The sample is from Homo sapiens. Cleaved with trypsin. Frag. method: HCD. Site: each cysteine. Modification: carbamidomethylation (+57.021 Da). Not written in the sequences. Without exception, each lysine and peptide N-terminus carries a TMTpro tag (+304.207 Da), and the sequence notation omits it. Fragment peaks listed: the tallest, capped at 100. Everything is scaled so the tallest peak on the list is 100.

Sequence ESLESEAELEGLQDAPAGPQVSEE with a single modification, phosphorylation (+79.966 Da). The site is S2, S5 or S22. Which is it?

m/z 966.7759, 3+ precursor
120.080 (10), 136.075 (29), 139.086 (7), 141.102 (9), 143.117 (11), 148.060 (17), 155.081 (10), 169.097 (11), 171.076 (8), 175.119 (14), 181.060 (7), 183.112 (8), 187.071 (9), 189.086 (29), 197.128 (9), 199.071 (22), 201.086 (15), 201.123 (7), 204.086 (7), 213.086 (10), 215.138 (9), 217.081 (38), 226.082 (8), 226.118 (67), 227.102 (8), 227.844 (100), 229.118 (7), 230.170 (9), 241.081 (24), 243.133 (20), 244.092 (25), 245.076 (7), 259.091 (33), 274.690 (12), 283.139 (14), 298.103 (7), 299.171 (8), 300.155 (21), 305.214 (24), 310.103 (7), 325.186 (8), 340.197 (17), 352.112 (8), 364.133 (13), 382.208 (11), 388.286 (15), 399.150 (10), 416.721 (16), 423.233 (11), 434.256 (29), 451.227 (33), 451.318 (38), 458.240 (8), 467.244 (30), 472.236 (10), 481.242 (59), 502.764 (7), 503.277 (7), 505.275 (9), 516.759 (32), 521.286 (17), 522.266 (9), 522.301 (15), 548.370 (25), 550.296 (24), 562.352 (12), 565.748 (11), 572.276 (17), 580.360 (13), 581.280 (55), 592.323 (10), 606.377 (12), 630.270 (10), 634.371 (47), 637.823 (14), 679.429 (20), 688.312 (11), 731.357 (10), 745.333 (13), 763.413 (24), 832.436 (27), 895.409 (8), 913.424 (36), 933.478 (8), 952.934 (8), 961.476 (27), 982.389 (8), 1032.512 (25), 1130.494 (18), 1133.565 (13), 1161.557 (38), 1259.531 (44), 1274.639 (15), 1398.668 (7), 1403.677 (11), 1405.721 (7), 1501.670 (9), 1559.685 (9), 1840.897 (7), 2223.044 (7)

Site = S5; peptide = ESLES[Phospho]EAELEGLQDAPAGPQVSEE. Modification at S5 explains b2+ at 521.286, b3+ at 634.371 and b4+ at 763.413; modification at S2 does not. The modification must be on S5, not on S22, to fit y9+ at 913.424, b7+ at 1130.494 and b8+ at 1259.531.

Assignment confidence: 99%
Interpreted peaks: y1+ 148.060; int. PAG 226.118; y2-H2O+ 259.091; int. GPQ 283.139; int. GLQ 299.171; int. LEG 300.155; intact tag 305.214; int. PQV 325.186; y3+ 364.133; int. GPQV 382.208; b1+ 434.256; int. PAGPQ 451.227; b2-H2O+ 503.277; b2+ 521.286; int. PAGPQV 550.296; a3+ 606.377; b3+ 634.371; y6+ 688.312; y7+ 745.333; b4+ 763.413; b5-H3PO4+ 832.436; y9-H2O+ 895.409; y9+ 913.424; b6-H3PO4+ 961.476; b7-H3PO4+ 1032.512; b7+ 1130.494; b8-H3PO4+ 1161.557; b8+ 1259.531; b9-H3PO4+ 1274.639; b10-H3PO4+ 1403.677; b10+ 1501.670